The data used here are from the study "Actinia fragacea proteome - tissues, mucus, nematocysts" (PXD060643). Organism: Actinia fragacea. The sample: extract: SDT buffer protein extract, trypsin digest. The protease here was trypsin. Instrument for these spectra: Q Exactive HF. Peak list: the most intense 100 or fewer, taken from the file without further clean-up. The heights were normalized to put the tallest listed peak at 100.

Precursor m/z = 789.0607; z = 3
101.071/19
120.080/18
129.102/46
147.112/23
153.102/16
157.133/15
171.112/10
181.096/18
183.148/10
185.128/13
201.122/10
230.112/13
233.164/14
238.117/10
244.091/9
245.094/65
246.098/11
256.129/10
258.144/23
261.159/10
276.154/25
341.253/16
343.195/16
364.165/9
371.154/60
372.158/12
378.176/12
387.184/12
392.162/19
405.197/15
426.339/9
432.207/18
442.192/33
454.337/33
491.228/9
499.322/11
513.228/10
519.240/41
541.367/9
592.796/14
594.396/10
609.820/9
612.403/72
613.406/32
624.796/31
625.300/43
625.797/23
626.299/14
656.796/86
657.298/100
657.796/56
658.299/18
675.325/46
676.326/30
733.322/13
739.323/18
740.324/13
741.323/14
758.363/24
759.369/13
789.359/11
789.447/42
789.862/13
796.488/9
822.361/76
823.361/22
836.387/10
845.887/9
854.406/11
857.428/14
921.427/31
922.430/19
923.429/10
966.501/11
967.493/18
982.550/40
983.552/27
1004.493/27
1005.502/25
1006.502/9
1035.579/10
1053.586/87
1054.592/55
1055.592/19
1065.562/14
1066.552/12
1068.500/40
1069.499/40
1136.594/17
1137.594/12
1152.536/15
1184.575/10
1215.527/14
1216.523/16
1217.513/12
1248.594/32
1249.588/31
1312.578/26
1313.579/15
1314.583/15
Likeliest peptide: KVIISAPSADAPM(ox)FVM(ox)GVNEEK 99%
PTMs: oxidation on M13 and oxidation on M16
Monoisotopic mass: 2364.1705 Da
Precursor error: -4.3 ppm
Share of listed intensity explained: 75%
From protein: Glyceraldehyde-3-phosphate dehydrogenase (LOC116300146, A0A6P8I9T7)
Residues whose order the peaks leave open: K1-I3, P7-S8, A9-D10, G17-V18
Labelled peaks:
657.298 → y_11 2+ isotope
1053.586 → b_11
656.796 → y_11 2+
822.361 → y_7
612.403 → b_6
245.094 → PM(ox) internal
371.154 → PSAD internal
657.796 → y_11 2+ 2nd isotope
1054.592 → b_11 isotope
129.102 → y_1-H2O
675.325 → y_6
625.300 → y_11-CH4SO 2+ isotope
519.240 → y_4
1068.500 → y_9
1069.499 → y_9 isotope
982.550 → b_10
442.192 → PSADA internal
454.337 → b_4
613.406 → b_6 isotope
921.427 → y_8
624.796 → y_11-CH4SO 2+
676.326 → y_6 isotope
1004.493 → y_9-CH4SO
983.552 → b_10 isotope
1312.578 → y_11
1005.502 → y_9-CH4SO isotope
276.154 → y_2
758.363 → y_7-CH4SO
147.112 → y_1
258.144 → y_2-H2O
625.797 → y_11-CH4SO 2+ 2nd isotope
823.361 → y_7 isotope
1055.592 → b_11 2nd isotope
392.162 → PM(ox)F internal
922.430 → y_8 isotope
658.299 → y_11 2+ 3rd isotope
120.080 → imm. F
1216.523 → y_10 isotope
341.253 → b_3
405.197 → y_3
1313.579 → y_11 isotope
1314.583 → y_11 2nd isotope
626.299 → y_11-CH4SO 2+ 3rd isotope
857.428 → y_8-CH4SO
1215.527 → y_10
759.369 → y_7-CH4SO isotope
387.184 → y_3-H2O
372.158 → PSAD internal isotope
246.098 → PM(ox) internal isotope
238.117 → SAP-H2O internal
201.122 → IS internal
594.396 → b_6-H2O
256.129 → SAP internal
1035.579 → b_11-H2O
923.429 → y_8 2nd isotope
244.091 → NE internal
796.488 → b_8
426.339 → a_4
1006.502 → y_9-CH4SO 2nd isotope
491.228 → PM(ox)FV internal
541.367 → b_5